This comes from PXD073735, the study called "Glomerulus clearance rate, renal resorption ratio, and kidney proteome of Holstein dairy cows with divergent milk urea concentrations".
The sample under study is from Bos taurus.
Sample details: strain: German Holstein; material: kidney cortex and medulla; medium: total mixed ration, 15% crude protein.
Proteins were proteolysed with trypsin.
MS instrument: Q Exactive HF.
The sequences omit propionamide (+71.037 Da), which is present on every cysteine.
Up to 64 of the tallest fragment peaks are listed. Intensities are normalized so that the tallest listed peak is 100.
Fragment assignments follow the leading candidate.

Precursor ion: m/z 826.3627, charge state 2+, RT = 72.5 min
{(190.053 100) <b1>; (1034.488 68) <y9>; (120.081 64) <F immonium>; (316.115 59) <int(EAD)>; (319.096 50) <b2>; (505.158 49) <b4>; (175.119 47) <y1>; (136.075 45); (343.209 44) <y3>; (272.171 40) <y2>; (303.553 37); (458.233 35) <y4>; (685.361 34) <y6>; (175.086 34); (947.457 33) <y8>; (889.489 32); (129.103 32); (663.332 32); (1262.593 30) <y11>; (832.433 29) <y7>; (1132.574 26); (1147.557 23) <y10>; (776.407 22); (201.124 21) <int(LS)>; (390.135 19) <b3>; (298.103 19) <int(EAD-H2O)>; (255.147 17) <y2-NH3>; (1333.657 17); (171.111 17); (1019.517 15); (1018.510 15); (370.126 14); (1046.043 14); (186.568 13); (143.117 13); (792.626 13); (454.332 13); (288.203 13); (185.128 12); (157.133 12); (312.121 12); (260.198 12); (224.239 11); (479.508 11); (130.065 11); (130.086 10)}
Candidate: [Acetyl]-M[Oxidation]EADLSDFNIDAPR
Probability correct: 90%
Modified residues: acetylation on the N-terminus and oxidation on M1
Formula: C69H106N18O27S
Calculated monoisotopic mass: 1650.7196 Da
Share of listed intensity explained: 61%
Backbone bonds with an ion: 12 of 13
From protein: Sideroflexin-2 (SFXN2, Q5EA43)
Protein's organism: Bos taurus
Order not fixed by the main ion series: N9-I10